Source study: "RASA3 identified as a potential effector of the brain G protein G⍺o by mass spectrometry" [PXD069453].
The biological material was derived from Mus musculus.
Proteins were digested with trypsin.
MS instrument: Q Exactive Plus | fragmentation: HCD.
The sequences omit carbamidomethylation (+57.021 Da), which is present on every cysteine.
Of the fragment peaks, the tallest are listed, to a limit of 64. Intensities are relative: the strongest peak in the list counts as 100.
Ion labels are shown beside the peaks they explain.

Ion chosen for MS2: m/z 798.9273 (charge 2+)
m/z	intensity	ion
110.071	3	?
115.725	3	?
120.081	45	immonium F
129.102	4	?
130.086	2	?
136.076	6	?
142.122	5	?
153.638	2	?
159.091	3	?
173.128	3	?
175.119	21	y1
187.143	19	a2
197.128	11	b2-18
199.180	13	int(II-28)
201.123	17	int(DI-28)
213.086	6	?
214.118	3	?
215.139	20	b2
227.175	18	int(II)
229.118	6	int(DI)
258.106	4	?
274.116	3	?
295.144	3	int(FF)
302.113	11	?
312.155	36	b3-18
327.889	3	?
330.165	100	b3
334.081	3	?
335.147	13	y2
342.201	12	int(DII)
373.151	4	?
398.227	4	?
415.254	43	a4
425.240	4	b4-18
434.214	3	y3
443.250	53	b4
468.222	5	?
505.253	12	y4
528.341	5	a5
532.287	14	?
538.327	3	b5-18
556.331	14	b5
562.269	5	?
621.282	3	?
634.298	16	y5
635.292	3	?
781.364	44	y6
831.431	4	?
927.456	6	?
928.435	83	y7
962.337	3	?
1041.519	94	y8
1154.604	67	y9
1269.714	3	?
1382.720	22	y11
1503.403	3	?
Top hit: ITDIIIFFQ[Deamidated]AVCR
Confidence: 0.99
Could also be: none
Modified residues: deamidation on Q9 | Molecular formula: C74H117N17O20S | Calculated monoisotopic mass: 1595.8382 Da | Matched intensity: 87% | Backbone bonds with an ion: 11 of 12 | Source protein: Myosin-10 (Myh10, Q61879) | Position in protein: 786-798 | Organism: Mus musculus | Order taken from the database: I1-T2